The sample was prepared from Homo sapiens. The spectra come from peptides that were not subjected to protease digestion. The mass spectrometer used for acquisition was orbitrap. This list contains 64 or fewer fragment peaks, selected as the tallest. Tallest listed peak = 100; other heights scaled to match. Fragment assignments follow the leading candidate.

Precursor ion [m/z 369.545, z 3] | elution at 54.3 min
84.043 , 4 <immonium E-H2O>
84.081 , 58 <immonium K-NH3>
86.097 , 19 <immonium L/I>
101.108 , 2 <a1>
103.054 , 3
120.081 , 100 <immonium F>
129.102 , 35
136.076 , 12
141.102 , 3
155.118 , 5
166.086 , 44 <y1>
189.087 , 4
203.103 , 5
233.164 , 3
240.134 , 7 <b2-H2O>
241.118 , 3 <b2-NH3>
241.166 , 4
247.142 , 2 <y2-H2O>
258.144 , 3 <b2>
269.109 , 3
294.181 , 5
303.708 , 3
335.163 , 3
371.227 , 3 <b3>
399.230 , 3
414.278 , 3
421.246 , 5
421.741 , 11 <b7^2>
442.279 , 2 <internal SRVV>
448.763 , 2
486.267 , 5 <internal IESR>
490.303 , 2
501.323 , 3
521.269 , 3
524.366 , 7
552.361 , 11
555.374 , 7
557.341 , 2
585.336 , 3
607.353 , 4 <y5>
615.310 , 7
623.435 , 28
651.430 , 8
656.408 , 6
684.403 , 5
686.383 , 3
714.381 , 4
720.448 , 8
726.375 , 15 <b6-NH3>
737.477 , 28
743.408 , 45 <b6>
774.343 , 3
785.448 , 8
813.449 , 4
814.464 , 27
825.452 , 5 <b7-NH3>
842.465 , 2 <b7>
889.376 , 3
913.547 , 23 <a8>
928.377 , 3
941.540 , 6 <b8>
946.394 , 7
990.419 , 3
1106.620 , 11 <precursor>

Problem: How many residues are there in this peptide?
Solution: A total of 9 residues.

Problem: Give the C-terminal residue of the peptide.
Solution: F, phenylalanine.

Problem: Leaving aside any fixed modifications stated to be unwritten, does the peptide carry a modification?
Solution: Negative.

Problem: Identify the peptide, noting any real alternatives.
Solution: KEIESRVVF (prob. 0.99)

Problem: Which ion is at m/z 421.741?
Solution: The peak at m/z 421.741 is b7^2: the first 7 residues (KEIESRV), charge 2+.

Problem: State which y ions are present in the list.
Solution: y1 and y5.

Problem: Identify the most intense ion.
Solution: The ion at m/z 120.081 is immonium F, corresponding to the immonium ion of phenylalanine.